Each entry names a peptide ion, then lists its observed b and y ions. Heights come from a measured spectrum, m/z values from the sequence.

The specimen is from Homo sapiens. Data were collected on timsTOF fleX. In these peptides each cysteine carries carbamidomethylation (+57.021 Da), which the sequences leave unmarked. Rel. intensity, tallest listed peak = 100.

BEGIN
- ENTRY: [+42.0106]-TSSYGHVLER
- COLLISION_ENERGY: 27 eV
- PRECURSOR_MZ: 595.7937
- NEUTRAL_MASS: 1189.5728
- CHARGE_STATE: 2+
"M/Z","height","Annotation"
"318.1296","47","b3"
"417.2456","47","y3"
"516.3140","76","y4"
"653.3729","100","y5"
"710.3944","51","y6"
"774.3417","56","b7"
"887.4258","39","b8"
END

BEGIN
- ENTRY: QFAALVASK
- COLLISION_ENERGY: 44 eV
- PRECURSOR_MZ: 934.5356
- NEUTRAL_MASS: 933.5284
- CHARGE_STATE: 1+
"M/Z","height","Annotation"
"347.1714","63","b3"
"418.2085","100","b4"
"517.3344","75","y5"
"531.2925","61","b5"
"588.3715","74","y6"
"630.3610","93","b6"
"659.4086","86","y7"
"701.3981","42","b7"
"788.4301","66","b8"
END

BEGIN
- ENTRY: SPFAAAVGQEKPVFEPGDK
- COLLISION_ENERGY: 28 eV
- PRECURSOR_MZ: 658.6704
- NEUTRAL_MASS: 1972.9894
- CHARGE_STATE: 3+
"M/Z","height","Annotation"
"474.2347","36","b5"
"545.2566","59","y5"
"545.2719","57","b6"
"592.3090","50","b12++"
"637.3248","100","y11++"
"665.8355","58","y12++"
"715.3698","66","y13++"
"715.3774","31","b14++"
"750.8883","51","y14++"
"786.4069","18","y15++"
"888.4462","55","y8"
"914.4492","43","b18++"
"1086.5579","8","b11"
"1183.6106","46","b12"
"1330.6638","18","y12"
END

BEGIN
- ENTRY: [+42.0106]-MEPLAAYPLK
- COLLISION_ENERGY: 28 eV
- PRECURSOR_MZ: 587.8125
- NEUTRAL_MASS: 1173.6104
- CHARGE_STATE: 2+
"M/Z","height","Annotation"
"303.1009","19","b2"
"357.2496","26","y3"
"400.1537","58","b3"
"513.2377","13","b4"
"520.3130","31","y4"
"584.2748","23","b5"
"591.3501","73","y5"
"655.3120","18","b6"
"662.3872","40","y6"
"775.4713","36","y7"
"872.5240","100","y8"
"1001.5666","47","y9"
END

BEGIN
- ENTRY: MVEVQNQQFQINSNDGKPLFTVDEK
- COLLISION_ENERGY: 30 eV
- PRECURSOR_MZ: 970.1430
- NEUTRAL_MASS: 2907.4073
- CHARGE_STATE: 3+
"M/Z","height","Annotation"
"360.1588","62","b3"
"391.1823","100","y3"
"591.2985","34","y5"
"701.3287","31","b6"
"829.3873","6","b7"
"902.9574","13","y16++"
"957.4459","16","b8"
"976.4916","47","y17++"
"1040.5209","34","y18++"
"1161.5717","57","y20++"
"1225.6010","11","y21++"
"1275.1351","27","y22++"
"1339.6565","28","y23++"
END

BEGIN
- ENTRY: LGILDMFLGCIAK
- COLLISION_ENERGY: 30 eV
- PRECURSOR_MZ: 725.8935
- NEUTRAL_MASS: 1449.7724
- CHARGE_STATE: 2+
"M/Z","height","Annotation"
"284.1969","100","b3"
"331.2340","12","y3"
"397.2809","24","b4"
"512.3079","55","b5"
"548.2861","68","y5"
"643.3484","54","b6"
"661.3702","99","y6"
"790.4167","11","b7"
"808.4386","38","y7"
"903.5009","53","b8"
"939.4791","25","y8"
"1054.5060","35","y9"
"1167.5901","62","y10"
"1233.6370","56","b11"
END

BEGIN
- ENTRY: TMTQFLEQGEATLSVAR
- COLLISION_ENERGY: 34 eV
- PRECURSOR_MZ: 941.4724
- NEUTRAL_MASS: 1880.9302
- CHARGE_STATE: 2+
"M/Z","height","Annotation"
"432.2565","100","y4"
"545.3406","83","y5"
"609.2701","69","b5"
"646.3882","64","y6"
"717.4254","10","y7"
"722.3542","63","b6"
"846.4680","74","y8"
"851.3968","79","b7"
"903.4894","50","y9"
"979.4553","54","b8"
"1031.5480","40","y10"
"1160.5906","44","y11"
"1165.5194","69","b10"
"1273.6747","41","y12"
"1450.6882","12","b13"
END

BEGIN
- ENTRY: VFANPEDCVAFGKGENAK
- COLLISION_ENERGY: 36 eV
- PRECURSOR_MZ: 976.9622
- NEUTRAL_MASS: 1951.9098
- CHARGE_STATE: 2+
"M/Z","height","Annotation"
"332.1928","100","y3"
"518.2569","28","y5"
"658.3195","39","b6"
"703.3734","40","y7"
"921.4789","34","y9"
"1180.5779","28","y11"
"1424.6475","26","y13"
"1521.7002","25","y14"
END

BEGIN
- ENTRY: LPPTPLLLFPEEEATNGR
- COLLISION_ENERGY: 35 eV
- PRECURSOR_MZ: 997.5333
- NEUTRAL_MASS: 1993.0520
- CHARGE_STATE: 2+
"M/Z","height","Annotation"
"647.3107","100","y6"
"732.4655","64","b7"
"845.5495","94","b8"
"992.6179","58","b9"
"1002.4487","80","y9"
"1262.6012","72","y11"
END

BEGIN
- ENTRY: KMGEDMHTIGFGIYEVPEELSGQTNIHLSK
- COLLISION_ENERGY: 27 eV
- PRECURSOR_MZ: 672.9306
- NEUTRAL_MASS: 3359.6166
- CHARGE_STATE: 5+
"M/Z","height","Annotation"
"465.6940","57","b8++"
"484.2878","40","y4"
"561.2337","36","b5"
"597.3719","41","y5"
"599.3329","52","y11++"
"652.7917","65","b12++"
"663.8542","64","y12++"
"709.3338","85","b13++"
"711.4148","18","y6"
"728.3755","42","y13++"
"776.9019","100","y14++"
"790.8654","48","b14++"
"826.4361","37","y15++"
"855.3867","87","b15++"
"890.9574","60","y16++"
"904.9210","44","b16++"
"930.3808","17","b8"
"997.5425","32","y9"
"1043.4648","52","b9"
"1084.5746","49","y10"
"1197.6586","31","y11"
END

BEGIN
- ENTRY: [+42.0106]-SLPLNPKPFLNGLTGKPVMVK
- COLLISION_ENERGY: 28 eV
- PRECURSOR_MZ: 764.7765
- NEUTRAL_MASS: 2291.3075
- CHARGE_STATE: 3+
"M/Z","height","Annotation"
"453.2708","32","b4"
"567.3137","20","b5"
"758.4593","20","y7"
"859.5070","33","y8"
"863.5079","87","y16++"
"1024.0741","52","b19++"
"1025.5978","86","y19++"
"1073.6083","100","b20++"
"1256.7395","38","y12"
"1263.7096","53","b11"
END